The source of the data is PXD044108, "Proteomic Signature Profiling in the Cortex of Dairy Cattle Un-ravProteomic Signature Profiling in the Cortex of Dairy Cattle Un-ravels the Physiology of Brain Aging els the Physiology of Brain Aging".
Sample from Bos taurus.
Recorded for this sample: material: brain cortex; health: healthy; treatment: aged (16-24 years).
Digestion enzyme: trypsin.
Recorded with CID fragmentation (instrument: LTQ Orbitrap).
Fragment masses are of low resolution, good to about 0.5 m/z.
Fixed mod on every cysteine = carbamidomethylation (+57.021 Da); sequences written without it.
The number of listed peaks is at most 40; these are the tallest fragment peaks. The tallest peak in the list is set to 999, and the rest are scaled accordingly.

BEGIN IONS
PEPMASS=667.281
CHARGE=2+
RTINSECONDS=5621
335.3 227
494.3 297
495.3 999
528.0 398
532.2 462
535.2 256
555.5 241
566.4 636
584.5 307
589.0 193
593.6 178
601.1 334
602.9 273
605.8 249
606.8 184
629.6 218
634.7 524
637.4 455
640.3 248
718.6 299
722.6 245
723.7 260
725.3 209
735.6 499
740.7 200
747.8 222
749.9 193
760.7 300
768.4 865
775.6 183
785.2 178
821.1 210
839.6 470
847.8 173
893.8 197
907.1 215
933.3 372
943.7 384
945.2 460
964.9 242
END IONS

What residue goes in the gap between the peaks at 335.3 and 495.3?
They sit 160.0 apart, and that matches cysteine (C) with carbamidomethylation (residue mass 160.0).

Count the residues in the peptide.
Its length is 11 residues.

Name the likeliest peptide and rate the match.
[-17.0265]-QLDEDLAACCR, probability 99%

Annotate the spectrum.
ion	m/z
y(3)	495.3
b(7)	768.4
y(4)	566.4
b(8)	839.6
y(5)	637.4
b(5)	584.5
y(9)(2+)	555.5
y(2)	335.3

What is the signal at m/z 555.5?
You are looking at y(9)(2+) at m/z 555.5, which corresponds to the last 9 residues (DEDLAACCR), charge 2+.

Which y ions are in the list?
y2, y3, y4, y5 and y9.